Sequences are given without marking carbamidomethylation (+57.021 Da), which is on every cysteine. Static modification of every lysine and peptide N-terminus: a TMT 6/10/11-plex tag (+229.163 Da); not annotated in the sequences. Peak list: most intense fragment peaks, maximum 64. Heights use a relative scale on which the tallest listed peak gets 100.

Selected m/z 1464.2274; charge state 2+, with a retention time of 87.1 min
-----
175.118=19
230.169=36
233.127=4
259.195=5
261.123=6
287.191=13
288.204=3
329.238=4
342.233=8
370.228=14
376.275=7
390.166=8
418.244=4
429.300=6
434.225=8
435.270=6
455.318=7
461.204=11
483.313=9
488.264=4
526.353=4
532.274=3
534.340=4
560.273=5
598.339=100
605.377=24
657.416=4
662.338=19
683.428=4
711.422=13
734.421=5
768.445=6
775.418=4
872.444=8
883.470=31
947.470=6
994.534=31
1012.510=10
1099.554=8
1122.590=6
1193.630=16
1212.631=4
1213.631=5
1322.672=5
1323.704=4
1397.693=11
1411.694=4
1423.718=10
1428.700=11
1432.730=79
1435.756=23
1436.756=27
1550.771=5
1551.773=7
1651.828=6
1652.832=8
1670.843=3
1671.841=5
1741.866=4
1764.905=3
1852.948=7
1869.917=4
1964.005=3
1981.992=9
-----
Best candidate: GM(+15.99)LDIGDESLTDLEAQPYEAVFLR (confidence 99%)
Elemental formula: C126[13C]4H204N29[15N]O44S
Theoretical neutral mass: 2926.4473 Da
Precursor error: -2.4 ppm
Matched intensity: 71%
Bonds covered: 19 of 23
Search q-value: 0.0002
Protein match: Endoplasmic reticulum protein SC65 (P3h4, Q8K2B0)
Location: 193-216
Peak assignments: 598.339 (b4-CH4SO) | 230.169 (cleaved tag) | 994.534 (y8) | 883.470 (b7-CH4SO) | 1436.756 (y12 iso1) | 605.377 (y5) | 1435.756 (y12) | 175.118 (y1) | 662.338 (b4) | 1193.630 (y10) | 370.228 (b2-CH4SO) | 287.191 (b1) | 711.422 (b5-CH4SO) | 461.204 (internal PYEA) | 1428.700 (b12-CH4SO) | 1012.510 (b8-CH4SO) | 483.313 (b3-CH4SO) | 434.225 (b2) | 1652.832 (y14 iso1) | 390.166 (internal PYE) | 1551.773 (y13 iso1) | 768.445 (b6-CH4SO) | 1122.590 (y9) | 947.470 (b7) | 435.270 (y3) | 1651.828 (y14) | 560.273 (internal PYEAV) | 1550.771 (y13) | 1322.672 (y11) | 734.421 (y6) | 259.195 (a1) | 1213.631 (b10-CH4SO iso1) | 534.340 (y4) | 775.418 (b5) | 1741.866 (b15-CH4SO) | 1869.917 (b16-CH4SO) | 418.244 (y3-NH3) | 1212.631 (b10-CH4SO) | 288.204 (y2) | 1764.905 (y15)

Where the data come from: The study's record names Homo sapiens and Mus musculus. Conditions of this sample: method: TMT isobaric labelling, high pH reversed-phase fractionation, nanoLC-MS/MS DDA; fraction: fraction 10. Protein digestion was performed with trypsin. The fragmentation method was HCD.